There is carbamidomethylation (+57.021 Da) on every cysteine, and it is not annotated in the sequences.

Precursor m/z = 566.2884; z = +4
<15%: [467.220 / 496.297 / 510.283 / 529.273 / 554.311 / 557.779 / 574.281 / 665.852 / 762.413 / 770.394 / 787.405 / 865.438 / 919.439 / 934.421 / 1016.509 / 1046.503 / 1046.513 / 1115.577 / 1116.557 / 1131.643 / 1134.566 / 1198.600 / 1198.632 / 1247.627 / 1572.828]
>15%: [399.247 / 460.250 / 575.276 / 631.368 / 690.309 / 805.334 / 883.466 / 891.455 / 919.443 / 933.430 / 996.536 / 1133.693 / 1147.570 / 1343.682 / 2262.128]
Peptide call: RGGKPYMEPVTLKDDN[+0.9840]GEVR, almost certain, 99%
PTMs: deamidation on N16
Chemical formula: C96H156N28O33S
Error: +5.9 ppm
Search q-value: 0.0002
Species: Chryseobacterium nematophagum
Measured neutral mass: 2261.124 Da
Residues the ladder does not order: R1-K4, Y6-E8, G17-R20
Fragment ions:
* 399.247 = b4
* 460.250 = y4
* 467.220 = y8^2
* 496.297 = b5
* 574.281 = y10^2
* 575.276 = y5
* 690.309 = y6
* 805.334 = y7
* 891.455 = a8
* 919.443 = b8
* 933.430 = y8
* 1016.509 = b9
* 1046.513 = y9
* 1115.577 = b10
* 1147.570 = y10
* 1198.600 = b11-H2O
* 1343.682 = y12
* 1572.828 = b14
* 2262.128 = precursor

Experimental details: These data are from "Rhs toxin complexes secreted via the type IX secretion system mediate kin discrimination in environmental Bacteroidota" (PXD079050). This sample is of Chryseobacterium nematophagum origin. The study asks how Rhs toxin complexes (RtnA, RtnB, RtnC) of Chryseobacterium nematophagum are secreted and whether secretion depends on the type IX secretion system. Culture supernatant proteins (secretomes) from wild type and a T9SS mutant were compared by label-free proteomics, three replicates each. Sample details: material: culture supernatant (secreted proteins); time: overnight culture; extract: TCA precipitation. Proteins were digested with trypsin. Spectra were acquired on timsTOF HT.